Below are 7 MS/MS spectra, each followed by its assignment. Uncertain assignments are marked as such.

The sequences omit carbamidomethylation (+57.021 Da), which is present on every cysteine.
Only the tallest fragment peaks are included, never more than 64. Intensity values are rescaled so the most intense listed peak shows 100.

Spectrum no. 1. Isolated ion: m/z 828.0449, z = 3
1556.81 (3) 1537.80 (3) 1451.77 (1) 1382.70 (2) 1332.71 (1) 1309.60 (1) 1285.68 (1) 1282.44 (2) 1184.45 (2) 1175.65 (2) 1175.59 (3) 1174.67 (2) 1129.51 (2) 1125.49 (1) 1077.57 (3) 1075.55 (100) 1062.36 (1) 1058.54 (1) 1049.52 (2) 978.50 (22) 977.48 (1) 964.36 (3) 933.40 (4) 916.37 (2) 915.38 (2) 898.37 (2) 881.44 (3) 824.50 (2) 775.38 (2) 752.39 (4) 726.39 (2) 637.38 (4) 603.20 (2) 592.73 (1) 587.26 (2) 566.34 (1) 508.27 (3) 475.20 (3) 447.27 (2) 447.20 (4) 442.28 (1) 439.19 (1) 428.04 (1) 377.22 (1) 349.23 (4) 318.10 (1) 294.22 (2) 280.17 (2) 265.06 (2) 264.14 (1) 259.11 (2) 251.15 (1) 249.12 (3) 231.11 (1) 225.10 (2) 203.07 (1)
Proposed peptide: ALQNCCSVPS[Phospho]PLPPEDAGTGGLR[Label:13C(6)] (0.90)
Peak labels:
1556.81 (3) [?] 1537.80 (3) [?] 1451.77 (1) [y15-H3PO4] 1382.70 (2) [?] 1332.71 (1) [?] 1309.60 (1) [b12-H3PO4] 1285.68 (1) [y13] 1282.44 (2) [?] 1184.45 (2) [?] 1175.65 (2) [?] 1175.59 (3) [?] 1174.67 (2) [?] 1129.51 (2) [?] 1125.49 (1) [?] 1077.57 (3) [?] 1075.55 (100) [y11] 1062.36 (1) [?] 1058.54 (1) [?] 1049.52 (2) [?] 978.50 (22) [y10] 977.48 (1) [?] 964.36 (3) [?] 933.40 (4) [b8] 916.37 (2) [b8-NH3] 915.38 (2) [b8-H2O] 898.37 (2) [?] 881.44 (3) [y9] 824.50 (2) [?] 775.38 (2) [y15++] 752.39 (4) [y8] 726.39 (2) [y15-H3PO4++] 637.38 (4) [y7] 603.20 (2) [?] 592.73 (1) [?] 587.26 (2) [b5] 566.34 (1) [y6] 508.27 (3) [?] 475.20 (3) [int(PS[Phospho]PL)] 447.27 (2) [?] 447.20 (4) [?] 442.28 (1) [?] 439.19 (1) [int(PPED)] 428.04 (1) [?] 377.22 (1) [?] 349.23 (4) [?] 318.10 (1) [?] 294.22 (2) [y2] 280.17 (2) [?] 265.06 (2) [int(PS[Phospho])] 264.14 (1) [?] 259.11 (2) [?] 251.15 (1) [?] 249.12 (3) [?] 231.11 (1) [?] 225.10 (2) [?] 203.07 (1) [?]

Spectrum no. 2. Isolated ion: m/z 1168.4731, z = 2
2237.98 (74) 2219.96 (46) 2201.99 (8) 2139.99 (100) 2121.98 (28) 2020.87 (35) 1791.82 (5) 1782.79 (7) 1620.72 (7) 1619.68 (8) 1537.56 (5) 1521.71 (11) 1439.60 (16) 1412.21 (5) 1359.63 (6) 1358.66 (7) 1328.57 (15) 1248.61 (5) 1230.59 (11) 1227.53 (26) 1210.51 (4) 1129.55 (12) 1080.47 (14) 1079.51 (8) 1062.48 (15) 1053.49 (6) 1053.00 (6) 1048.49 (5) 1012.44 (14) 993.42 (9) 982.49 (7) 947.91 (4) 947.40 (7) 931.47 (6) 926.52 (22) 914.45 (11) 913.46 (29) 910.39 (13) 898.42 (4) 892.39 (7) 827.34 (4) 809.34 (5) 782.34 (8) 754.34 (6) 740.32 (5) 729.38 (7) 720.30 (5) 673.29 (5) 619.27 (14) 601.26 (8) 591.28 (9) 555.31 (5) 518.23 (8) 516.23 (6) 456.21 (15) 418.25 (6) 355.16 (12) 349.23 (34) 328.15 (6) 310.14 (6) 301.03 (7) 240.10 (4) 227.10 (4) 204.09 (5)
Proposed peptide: TPEQYYQTFS[Phospho]PSSSHS[Phospho]PAR[Label:13C(6)] (0.95)
Peak labels:
2237.98 (74) [?] 2219.96 (46) [?] 2201.99 (8) [?] 2139.99 (100) [?] 2121.98 (28) [?] 2020.87 (35) [?] 1791.82 (5) [?] 1782.79 (7) [?] 1620.72 (7) [?] 1619.68 (8) [y14-H3PO4] 1537.56 (5) [?] 1521.71 (11) [?] 1439.60 (16) [?] 1412.21 (5) [?] 1359.63 (6) [?] 1358.66 (7) [?] 1328.57 (15) [y12-H3PO4] 1248.61 (5) [?] 1230.59 (11) [?] 1227.53 (26) [b10-H3PO4] 1210.51 (4) [?] 1129.55 (12) [?] 1080.47 (14) [?] 1079.51 (8) [?] 1062.48 (15) [?] 1053.49 (6) [?] 1053.00 (6) [?] 1048.49 (5) [?] 1012.44 (14) [?] 993.42 (9) [b8-H2O] 982.49 (7) [?] 947.91 (4) [?] 947.40 (7) [?] 931.47 (6) [?] 926.52 (22) [?] 914.45 (11) [?] 913.46 (29) [y9-H3PO4] 910.39 (13) [b7] 898.42 (4) [?] 892.39 (7) [?] 827.34 (4) [y7] 809.34 (5) [y7-H2O] 782.34 (8) [b6] 754.34 (6) [?] 740.32 (5) [y6] 729.38 (7) [y7-H3PO4] 720.30 (5) [?] 673.29 (5) [?] 619.27 (14) [b5] 601.26 (8) [b5-H2O] 591.28 (9) [a5] 555.31 (5) [y5-H3PO4] 518.23 (8) [int(PEQY)] 516.23 (6) [y4] 456.21 (15) [b4] 418.25 (6) [y4-H3PO4] 355.16 (12) [int(PEQ)] 349.23 (34) [y3] 328.15 (6) [b3] 310.14 (6) [b3-H2O] 301.03 (7) [?] 240.10 (4) [?] 227.10 (4) [?] 204.09 (5) [?]

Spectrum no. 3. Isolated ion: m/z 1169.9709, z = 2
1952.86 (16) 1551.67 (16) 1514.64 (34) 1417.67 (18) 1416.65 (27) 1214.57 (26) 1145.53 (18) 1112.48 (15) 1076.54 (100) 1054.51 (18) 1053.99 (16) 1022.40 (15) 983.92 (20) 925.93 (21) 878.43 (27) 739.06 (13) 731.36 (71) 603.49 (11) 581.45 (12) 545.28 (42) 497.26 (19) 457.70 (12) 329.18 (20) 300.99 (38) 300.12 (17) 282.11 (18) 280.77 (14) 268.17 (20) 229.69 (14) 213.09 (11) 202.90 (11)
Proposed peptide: LGS[Phospho]PDSTSPSSS[Phospho]PTFWNYSR[Label:13C(6)] (0.35); LGSPDSTS[Phospho]PSSS[Phospho]PTFWNYSR[Label:13C(6)] (0.30); LGSPDS[Phospho]TSPSSS[Phospho]PTFWNYSR[Label:13C(6)] (0.10); something unlisted (0.25)
Positional isomers that this scan does not fully resolve.
Peak labels (best match):
1952.86 (16) [?] 1551.67 (16) [?] 1514.64 (34) [y12] 1417.67 (18) [?] 1416.65 (27) [y12-H3PO4] 1214.57 (26) [?] 1145.53 (18) [y9-H3PO4] 1112.48 (15) [?] 1076.54 (100) [y8] 1054.51 (18) [?] 1053.99 (16) [?] 1022.40 (15) [?] 983.92 (20) [?] 925.93 (21) [?] 878.43 (27) [y6] 739.06 (13) [?] 731.36 (71) [y5] 603.49 (11) [?] 581.45 (12) [?] 545.28 (42) [y4] 497.26 (19) [?] 457.70 (12) [?] 329.18 (20) [?] 300.99 (38) [?] 300.12 (17) [int(PDS)] 282.11 (18) [int(PDS-H2O)] 280.77 (14) [?] 268.17 (20) [y2] 229.69 (14) [?] 213.09 (11) [int(PD)] 202.90 (11) [?]

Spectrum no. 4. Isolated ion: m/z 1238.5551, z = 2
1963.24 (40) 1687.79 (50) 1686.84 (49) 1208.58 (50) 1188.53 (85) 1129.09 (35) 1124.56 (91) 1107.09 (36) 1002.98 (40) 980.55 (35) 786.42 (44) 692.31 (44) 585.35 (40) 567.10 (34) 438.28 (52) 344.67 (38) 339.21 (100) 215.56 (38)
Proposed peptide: LCDFGVSGQLIDS[Phospho]M[Oxidation]ANSFVGTR[Label:13C(6)] (0.85); something unlisted (0.15)
Peak labels:
1963.24 (40) [?] 1687.79 (50) [?] 1686.84 (49) [y16-H3PO4] 1208.58 (50) [?] 1188.53 (85) [y11-H3PO4] 1129.09 (35) [?] 1124.56 (91) [?] 1107.09 (36) [?] 1002.98 (40) [?] 980.55 (35) [?] 786.42 (44) [y7] 692.31 (44) [b6] 585.35 (40) [y5] 567.10 (34) [?] 438.28 (52) [y4] 344.67 (38) [?] 339.21 (100) [y3] 215.56 (38) [?]

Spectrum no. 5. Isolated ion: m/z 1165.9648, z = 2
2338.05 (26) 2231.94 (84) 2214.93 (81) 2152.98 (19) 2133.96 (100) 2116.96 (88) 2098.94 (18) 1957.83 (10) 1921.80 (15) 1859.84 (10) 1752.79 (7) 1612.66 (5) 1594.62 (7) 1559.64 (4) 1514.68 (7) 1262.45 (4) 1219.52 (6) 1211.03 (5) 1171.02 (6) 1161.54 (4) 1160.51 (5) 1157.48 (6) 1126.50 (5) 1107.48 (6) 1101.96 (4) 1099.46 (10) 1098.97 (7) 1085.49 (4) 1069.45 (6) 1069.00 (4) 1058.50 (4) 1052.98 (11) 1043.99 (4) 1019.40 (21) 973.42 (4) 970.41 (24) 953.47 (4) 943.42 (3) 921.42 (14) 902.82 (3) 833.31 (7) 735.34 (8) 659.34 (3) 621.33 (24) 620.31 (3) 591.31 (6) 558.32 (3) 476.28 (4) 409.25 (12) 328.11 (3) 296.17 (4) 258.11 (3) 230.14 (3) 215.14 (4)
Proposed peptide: TEAR[Label:13C(6)]S[Phospho]SDEENGPPSS[Phospho]PDLDR[Label:13C(6)] (0.35); TEAR[Label:13C(6)]SS[Phospho]DEENGPPSS[Phospho]PDLDR[Label:13C(6)] (0.25); T[Phospho]EAR[Label:13C(6)]SSDEENGPPSS[Phospho]PDLDR[Label:13C(6)] (0.20); something unlisted (0.20)
Positional isomers that this scan does not fully resolve.
Peak labels (best match):
2338.05 (26) [?] 2231.94 (84) [?] 2214.93 (81) [?] 2152.98 (19) [?] 2133.96 (100) [?] 2116.96 (88) [?] 2098.94 (18) [?] 1957.83 (10) [?] 1921.80 (15) [?] 1859.84 (10) [?] 1752.79 (7) [?] 1612.66 (5) [?] 1594.62 (7) [?] 1559.64 (4) [?] 1514.68 (7) [?] 1262.45 (4) [b11] 1219.52 (6) [?] 1211.03 (5) [?] 1171.02 (6) [?] 1161.54 (4) [?] 1160.51 (5) [?] 1157.48 (6) [?] 1126.50 (5) [y10] 1107.48 (6) [?] 1101.96 (4) [?] 1099.46 (10) [?] 1098.97 (7) [?] 1085.49 (4) [?] 1069.45 (6) [?] 1069.00 (4) [?] 1058.50 (4) [?] 1052.98 (11) [?] 1043.99 (4) [?] 1019.40 (21) [?] 973.42 (4) [?] 970.41 (24) [?] 953.47 (4) [?] 943.42 (3) [?] 921.42 (14) [?] 902.82 (3) [?] 833.31 (7) [b7] 735.34 (8) [b7-H3PO4] 659.34 (3) [?] 621.33 (24) [y5] 620.31 (3) [b6-H3PO4] 591.31 (6) [?] 558.32 (3) [?] 476.28 (4) [?] 409.25 (12) [y3] 328.11 (3) [?] 296.17 (4) [y2] 258.11 (3) [?] 230.14 (3) [?] 215.14 (4) [?]

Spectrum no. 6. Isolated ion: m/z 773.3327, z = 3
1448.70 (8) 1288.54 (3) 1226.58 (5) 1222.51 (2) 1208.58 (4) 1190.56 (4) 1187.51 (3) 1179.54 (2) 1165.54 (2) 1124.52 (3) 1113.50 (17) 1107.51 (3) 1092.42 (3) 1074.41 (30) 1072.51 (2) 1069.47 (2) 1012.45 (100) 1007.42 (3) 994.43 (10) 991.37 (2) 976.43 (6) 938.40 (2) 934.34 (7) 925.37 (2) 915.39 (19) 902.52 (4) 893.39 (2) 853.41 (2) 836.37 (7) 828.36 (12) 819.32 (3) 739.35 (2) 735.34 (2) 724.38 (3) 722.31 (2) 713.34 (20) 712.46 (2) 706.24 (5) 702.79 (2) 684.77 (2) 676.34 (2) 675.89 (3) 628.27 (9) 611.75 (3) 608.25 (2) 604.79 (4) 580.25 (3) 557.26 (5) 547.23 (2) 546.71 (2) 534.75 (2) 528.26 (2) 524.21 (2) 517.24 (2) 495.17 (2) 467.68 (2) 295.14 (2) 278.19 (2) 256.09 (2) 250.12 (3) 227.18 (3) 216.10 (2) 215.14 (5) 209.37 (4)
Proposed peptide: R[Label:13C(6)]SS[Phospho]ECLDGTLTPSDGQSMER[Label:13C(6)] (0.50); R[Label:13C(6)]S[Phospho]SECLDGTLTPSDGQSMER[Label:13C(6)] (0.45)
Positional isomers that this scan does not fully resolve.
Peak labels (best match):
1448.70 (8) [?] 1288.54 (3) [b11-H2O] 1226.58 (5) [y11] 1222.51 (2) [?] 1208.58 (4) [b11-H3PO4] 1190.56 (4) [?] 1187.51 (3) [?] 1179.54 (2) [?] 1165.54 (2) [?] 1124.52 (3) [?] 1113.50 (17) [y10] 1107.51 (3) [b10-H3PO4] 1092.42 (3) [b9] 1074.41 (30) [b9-H2O] 1072.51 (2) [?] 1069.47 (2) [?] 1012.45 (100) [y9] 1007.42 (3) [?] 994.43 (10) [b9-H3PO4] 991.37 (2) [b8] 976.43 (6) [?] 938.40 (2) [?] 934.34 (7) [b7] 925.37 (2) [?] 915.39 (19) [y8] 902.52 (4) [?] 893.39 (2) [b8-H3PO4] 853.41 (2) [?] 836.37 (7) [b7-H3PO4] 828.36 (12) [y7] 819.32 (3) [b6] 739.35 (2) [?] 735.34 (2) [?] 724.38 (3) [?] 722.31 (2) [?] 713.34 (20) [y6] 712.46 (2) [?] 706.24 (5) [b5] 702.79 (2) [?] 684.77 (2) [?] 676.34 (2) [?] 675.89 (3) [?] 628.27 (9) [?] 611.75 (3) [?] 608.25 (2) [b5-H3PO4] 604.79 (4) [b11-H3PO4++] 580.25 (3) [?] 557.26 (5) [y10++] 547.23 (2) [?] 546.71 (2) [b9++] 534.75 (2) [?] 528.26 (2) [y4] 524.21 (2) [?] 517.24 (2) [?] 495.17 (2) [?] 467.68 (2) [b7++] 295.14 (2) [?] 278.19 (2) [?] 256.09 (2) [?] 250.12 (3) [?] 227.18 (3) [?] 216.10 (2) [int(QS)] 215.14 (5) [int(TL)] 209.37 (4) [?]

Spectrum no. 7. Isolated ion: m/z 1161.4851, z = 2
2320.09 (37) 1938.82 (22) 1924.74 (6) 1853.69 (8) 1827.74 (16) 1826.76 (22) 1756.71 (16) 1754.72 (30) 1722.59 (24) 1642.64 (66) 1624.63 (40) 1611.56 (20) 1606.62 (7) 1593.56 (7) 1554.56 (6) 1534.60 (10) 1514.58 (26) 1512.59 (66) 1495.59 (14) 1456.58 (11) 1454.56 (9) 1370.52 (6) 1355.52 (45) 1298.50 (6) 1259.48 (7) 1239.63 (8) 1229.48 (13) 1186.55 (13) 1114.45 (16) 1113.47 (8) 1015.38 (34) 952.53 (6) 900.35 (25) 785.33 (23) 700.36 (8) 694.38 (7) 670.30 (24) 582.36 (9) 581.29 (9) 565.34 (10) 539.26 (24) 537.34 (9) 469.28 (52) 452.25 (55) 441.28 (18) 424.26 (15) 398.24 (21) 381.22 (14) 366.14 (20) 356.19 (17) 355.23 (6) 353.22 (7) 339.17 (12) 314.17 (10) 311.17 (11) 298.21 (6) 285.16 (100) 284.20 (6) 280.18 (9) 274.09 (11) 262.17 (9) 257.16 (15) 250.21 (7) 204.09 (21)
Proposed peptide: NGILAIEGTGS[Phospho]DVDDDMSGDEK[Label:2H(4)] (0.98)
Peak labels:
2320.09 (37) [?] 1938.82 (22) [?] 1924.74 (6) [y18] 1853.69 (8) [y17] 1827.74 (16) [?] 1826.76 (22) [y18-H3PO4] 1756.71 (16) [?] 1754.72 (30) [?] 1722.59 (24) [y16-H2O] 1642.64 (66) [y16-H3PO4] 1624.63 (40) [?] 1611.56 (20) [y15] 1606.62 (7) [?] 1593.56 (7) [y15-H2O] 1554.56 (6) [y14] 1534.60 (10) [?] 1514.58 (26) [?] 1512.59 (66) [?] 1495.59 (14) [?] 1456.58 (11) [y14-H3PO4] 1454.56 (9) [?] 1370.52 (6) [?] 1355.52 (45) [y13-H3PO4] 1298.50 (6) [y12-H3PO4] 1259.48 (7) [?] 1239.63 (8) [?] 1229.48 (13) [y11] 1186.55 (13) [?] 1114.45 (16) [y10] 1113.47 (8) [?] 1015.38 (34) [y9] 952.53 (6) [?] 900.35 (25) [y8] 785.33 (23) [y7] 700.36 (8) [?] 694.38 (7) [b7-NH3] 670.30 (24) [y6] 582.36 (9) [b6] 581.29 (9) [?] 565.34 (10) [b6-NH3] 539.26 (24) [y5] 537.34 (9) [?] 469.28 (52) [b5] 452.25 (55) [b5-NH3] 441.28 (18) [a5] 424.26 (15) [?] 398.24 (21) [b4] 381.22 (14) [b4-NH3] 366.14 (20) [?] 356.19 (17) [?] 355.23 (6) [int(GILA)] 353.22 (7) [?] 339.17 (12) [?] 314.17 (10) [?] 311.17 (11) [?] 298.21 (6) [int(ILA)] 285.16 (100) [b3] 284.20 (6) [int(GIL)] 280.18 (9) [y2] 274.09 (11) [?] 262.17 (9) [y2-H2O] 257.16 (15) [a3] 250.21 (7) [?] 204.09 (21) [?]

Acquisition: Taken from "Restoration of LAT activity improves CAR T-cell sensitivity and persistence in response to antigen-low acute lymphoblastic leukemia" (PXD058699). The sample under study is from Homo sapiens. SDS/TCEP lysis, SP3 digestion with Lys-C/trypsin, TiO2 then Fe-NTA phosphopeptide enrichment, high-pH C18 fractionation into 12 concatenated fractions; SILAC (light/medium/heavy) analysed on Q Exactive HF-X. The digestion used trypsin. Data were collected on Q Exactive HF-X. Fragment peaks have been charge-reduced to 1+ wherever their charge could be determined.